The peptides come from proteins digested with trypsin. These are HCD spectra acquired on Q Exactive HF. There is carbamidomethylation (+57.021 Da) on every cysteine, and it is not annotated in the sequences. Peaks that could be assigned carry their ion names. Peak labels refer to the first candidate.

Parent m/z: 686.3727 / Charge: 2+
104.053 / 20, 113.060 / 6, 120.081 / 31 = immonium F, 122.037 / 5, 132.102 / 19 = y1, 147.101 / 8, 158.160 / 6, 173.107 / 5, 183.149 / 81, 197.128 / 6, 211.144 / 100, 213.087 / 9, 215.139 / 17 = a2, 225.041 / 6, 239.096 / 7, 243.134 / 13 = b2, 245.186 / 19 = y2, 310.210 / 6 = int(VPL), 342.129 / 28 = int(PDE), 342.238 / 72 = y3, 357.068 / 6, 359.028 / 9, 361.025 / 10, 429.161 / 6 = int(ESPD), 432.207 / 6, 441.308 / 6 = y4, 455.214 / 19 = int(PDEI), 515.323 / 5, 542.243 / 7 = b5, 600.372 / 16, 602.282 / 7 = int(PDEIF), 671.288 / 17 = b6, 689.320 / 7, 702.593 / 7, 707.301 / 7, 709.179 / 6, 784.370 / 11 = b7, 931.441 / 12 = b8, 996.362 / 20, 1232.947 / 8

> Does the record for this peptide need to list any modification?
No reportable modification.

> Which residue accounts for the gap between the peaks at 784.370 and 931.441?
The peaks are 147.071 apart, matching phenylalanine (F) with residue mass 147.068.

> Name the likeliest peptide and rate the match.
LESPDEIFVPLL (0.99)

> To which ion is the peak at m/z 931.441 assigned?
Identity of m/z 931.441: b8 - the first 8 residues (LESPDEIF), charge 1+.